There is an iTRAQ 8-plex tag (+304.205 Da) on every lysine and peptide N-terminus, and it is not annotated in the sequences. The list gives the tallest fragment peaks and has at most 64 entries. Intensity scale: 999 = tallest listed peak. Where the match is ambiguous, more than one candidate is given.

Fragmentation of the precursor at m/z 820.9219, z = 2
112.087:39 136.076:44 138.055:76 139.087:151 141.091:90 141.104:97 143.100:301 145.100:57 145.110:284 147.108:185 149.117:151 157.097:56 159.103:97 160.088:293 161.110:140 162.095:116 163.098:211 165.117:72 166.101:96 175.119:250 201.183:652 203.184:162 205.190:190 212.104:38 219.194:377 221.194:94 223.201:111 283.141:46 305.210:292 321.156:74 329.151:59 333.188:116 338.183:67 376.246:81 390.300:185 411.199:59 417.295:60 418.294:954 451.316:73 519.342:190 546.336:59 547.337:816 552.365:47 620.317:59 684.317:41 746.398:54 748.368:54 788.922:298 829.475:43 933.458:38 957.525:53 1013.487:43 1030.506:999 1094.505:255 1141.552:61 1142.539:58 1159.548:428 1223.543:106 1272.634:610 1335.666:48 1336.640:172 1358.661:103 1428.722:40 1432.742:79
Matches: {"LEPNAQAQM(ox)YR": 0.99}
Calculated mass: 1639.8295 Da
Explained intensity: 48%
Bonds covered: 6 of 10
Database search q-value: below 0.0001
Neutral mass: 1639.829 Da
Stretches of unproven order: P3-A5, A7-M9
Annotation:
m/z 112.087: imm R-17
m/z 136.076: imm Y
m/z 175.119: y1
m/z 283.141: internal-PNA
m/z 305.210: tag ion
m/z 321.156: y2-17
m/z 338.183: y2
m/z 390.300: a1
m/z 411.199: internal-PNAQ
m/z 418.294: b1
m/z 519.342: a2
m/z 547.337: b2
m/z 620.317: y5-64
m/z 684.317: y5
m/z 748.368: y6-64
m/z 788.922: parent-64(2+)
m/z 829.475: b5
m/z 933.458: y8-64
m/z 957.525: b6
m/z 1030.506: y9-64
m/z 1094.505: y9
m/z 1159.548: y10-64
m/z 1223.543: y10

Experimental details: In terms of species, the sample is from Acanthochromis polyacanthus. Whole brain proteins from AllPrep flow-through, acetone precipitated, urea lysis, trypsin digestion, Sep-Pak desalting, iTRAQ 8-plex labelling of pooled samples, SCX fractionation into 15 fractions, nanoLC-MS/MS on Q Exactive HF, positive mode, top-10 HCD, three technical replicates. Sample conditions: material: whole brain; time: juvenile, 5 weeks old; extract: protein, tryptic peptides, SCX fractionated; mixed channels: control and elevated CO2 (short-term, long-term, inter-generational) for sensitive and tolerant parental phenotypes. Digestion enzyme: trypsin. Instrument | Q Exactive HF.